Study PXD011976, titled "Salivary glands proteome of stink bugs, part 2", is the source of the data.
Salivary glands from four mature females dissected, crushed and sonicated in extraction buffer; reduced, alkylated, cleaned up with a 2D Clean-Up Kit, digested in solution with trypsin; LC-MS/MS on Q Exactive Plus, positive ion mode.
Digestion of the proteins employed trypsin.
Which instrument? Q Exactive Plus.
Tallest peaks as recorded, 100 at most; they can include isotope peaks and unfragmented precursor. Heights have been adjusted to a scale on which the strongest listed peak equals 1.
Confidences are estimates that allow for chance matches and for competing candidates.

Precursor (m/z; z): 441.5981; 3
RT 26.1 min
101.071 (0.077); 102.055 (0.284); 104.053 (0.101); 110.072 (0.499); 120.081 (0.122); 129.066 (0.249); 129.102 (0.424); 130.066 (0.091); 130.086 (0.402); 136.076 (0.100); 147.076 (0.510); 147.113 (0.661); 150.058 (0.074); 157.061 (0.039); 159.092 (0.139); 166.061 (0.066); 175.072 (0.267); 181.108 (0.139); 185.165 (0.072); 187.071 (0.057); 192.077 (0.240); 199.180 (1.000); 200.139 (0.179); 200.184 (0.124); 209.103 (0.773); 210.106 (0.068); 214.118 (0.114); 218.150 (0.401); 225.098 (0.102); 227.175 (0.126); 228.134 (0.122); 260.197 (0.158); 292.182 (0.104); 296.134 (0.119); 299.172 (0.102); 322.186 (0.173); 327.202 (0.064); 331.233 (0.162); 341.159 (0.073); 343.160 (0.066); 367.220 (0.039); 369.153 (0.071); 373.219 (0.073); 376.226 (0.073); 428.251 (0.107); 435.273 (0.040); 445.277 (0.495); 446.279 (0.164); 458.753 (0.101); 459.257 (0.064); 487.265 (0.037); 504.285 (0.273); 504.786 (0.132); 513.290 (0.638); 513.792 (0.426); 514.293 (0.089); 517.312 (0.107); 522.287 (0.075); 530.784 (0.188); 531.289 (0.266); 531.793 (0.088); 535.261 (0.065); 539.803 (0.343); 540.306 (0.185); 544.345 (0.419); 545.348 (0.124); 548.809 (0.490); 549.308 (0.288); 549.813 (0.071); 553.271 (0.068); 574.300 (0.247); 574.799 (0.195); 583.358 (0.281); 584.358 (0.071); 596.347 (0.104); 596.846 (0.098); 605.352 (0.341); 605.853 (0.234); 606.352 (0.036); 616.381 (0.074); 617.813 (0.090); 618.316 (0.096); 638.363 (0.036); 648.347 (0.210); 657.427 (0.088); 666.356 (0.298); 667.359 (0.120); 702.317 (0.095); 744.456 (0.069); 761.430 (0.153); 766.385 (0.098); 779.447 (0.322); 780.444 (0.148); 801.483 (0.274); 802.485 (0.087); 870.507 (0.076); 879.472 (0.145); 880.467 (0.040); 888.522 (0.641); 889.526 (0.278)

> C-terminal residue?
Lysine, i.e. K.

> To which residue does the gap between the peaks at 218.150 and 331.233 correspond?
A gap of 113.083 fits leucine or isoleucine (L/I), residue mass 113.084.

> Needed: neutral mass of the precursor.
First m/z − 1.00728, then × 3: 1321.772 Da.

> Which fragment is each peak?
147.11 -> y1+ +K; 218.15 -> y2+ +A; 331.23 -> y3+ +L; 445.28 -> y4+ +N; 544.35 -> y5+ +V; 657.43 -> y6+ +L; 744.46 -> y7+ +S; 801.48 -> y8+ +G; 888.52 -> y9+ +S; 513.29 -> y10++ +H; 548.81 -> y11++ +A; 605.35 -> y12++ +I; 227.18 -> b2+ +LI; 435.27 -> b4+ +AH; 666.36 -> b7+ +SGS; 779.45 -> b8+ +L; 129.10 -> y1-H2O+; 130.09 -> y1-NH3+; 200.14 -> y2-H2O+; 428.25 -> y4-NH3+; 870.51 -> y9-H2O+; 539.80 -> y11-H2O++; 596.35 -> y12-H2O++; 648.35 -> b7-H2O+; 761.43 -> b8-H2O+; 199.18 -> a2+; 638.36 -> a7+; 181.11 -> internal AH-CO; 209.10 -> internal AH; 214.12 -> internal VN; 225.10 -> internal HS; 228.13 -> internal NL; 296.13 -> internal AHS; 299.17 -> internal NLA; 322.19 -> internal IAH; 327.20 -> internal LVN; 369.15 -> internal HSGS; 110.07 -> immonium H; 200.18 -> a2+ isotope; 210.11 -> internal AH isotope; 446.28 -> y4+ isotope; 513.79 -> y10++ isotope; 514.29 -> y10++ 2nd isotope; 540.31 -> y11-H2O++ isotope; 545.35 -> y5+ isotope; 549.31 -> y11++ isotope; 549.81 -> y11++ 2nd isotope; 596.85 -> y12-H2O++ isotope; 605.85 -> y12++ isotope; 606.35 -> y12++ 2nd isotope; 667.36 -> b7+ isotope; 780.44 -> b8+ isotope; 802.49 -> y8+ isotope; 889.53 -> y9+ isotope

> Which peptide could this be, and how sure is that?
LIAHSGSLVNLAK, near certain

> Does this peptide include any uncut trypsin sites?
No missed cleavages.

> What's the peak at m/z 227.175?
m/z 227.175, ion b2+, the first 2 residues (LI), charge 1+.

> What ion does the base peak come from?
m/z 199.180: a2+, the first 2 residues (LI), charge 1+, minus CO.